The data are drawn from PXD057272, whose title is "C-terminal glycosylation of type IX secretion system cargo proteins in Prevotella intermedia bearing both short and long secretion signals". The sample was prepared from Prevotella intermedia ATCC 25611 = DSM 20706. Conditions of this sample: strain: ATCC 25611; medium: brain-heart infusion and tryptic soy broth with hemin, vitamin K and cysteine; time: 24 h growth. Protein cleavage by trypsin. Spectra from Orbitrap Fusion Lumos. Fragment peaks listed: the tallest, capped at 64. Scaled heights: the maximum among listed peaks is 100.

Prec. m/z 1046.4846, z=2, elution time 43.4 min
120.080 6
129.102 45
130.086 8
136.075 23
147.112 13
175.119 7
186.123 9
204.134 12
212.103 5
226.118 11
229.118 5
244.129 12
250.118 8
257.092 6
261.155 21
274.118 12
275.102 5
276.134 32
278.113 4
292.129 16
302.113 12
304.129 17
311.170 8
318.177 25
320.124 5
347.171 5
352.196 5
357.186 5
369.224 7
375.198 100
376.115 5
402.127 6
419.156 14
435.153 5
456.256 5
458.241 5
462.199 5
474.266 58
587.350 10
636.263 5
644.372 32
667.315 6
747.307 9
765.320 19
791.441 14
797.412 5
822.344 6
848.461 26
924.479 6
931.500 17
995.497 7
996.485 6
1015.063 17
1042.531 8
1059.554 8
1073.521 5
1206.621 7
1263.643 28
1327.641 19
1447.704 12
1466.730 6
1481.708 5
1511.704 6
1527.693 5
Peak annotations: 147.112 [y1], 204.134 [y2], 261.155 [y3], 318.177 [y4], 375.198 [y5], 474.266 [y6], 587.350 [y7], 644.372 [y8], 791.441 [y9], 848.461 [y10], 995.497 [y11], 1327.641 [y14], 278.113 [b2], 765.320 [b5], 822.344 [b6], 129.102 [y1-18], 130.086 [y1-17], 186.123 [y2-18], 244.129 [y3-17], 931.500 [y11-64], 1059.554 [y12-64], 1206.621 [y13-64], 1263.643 [y14-64], 376.115 [b3-17], 747.307 [b5-18], 250.118 [a2], 276.134 [internal FQ], 120.080 [immonium F], 136.075 [immonium Y]
Shortlist:
* NYDK[+58.0055]WGFQM[+15.9949]GFGIVGGGGK - medium, 70%
* other - very low, 30%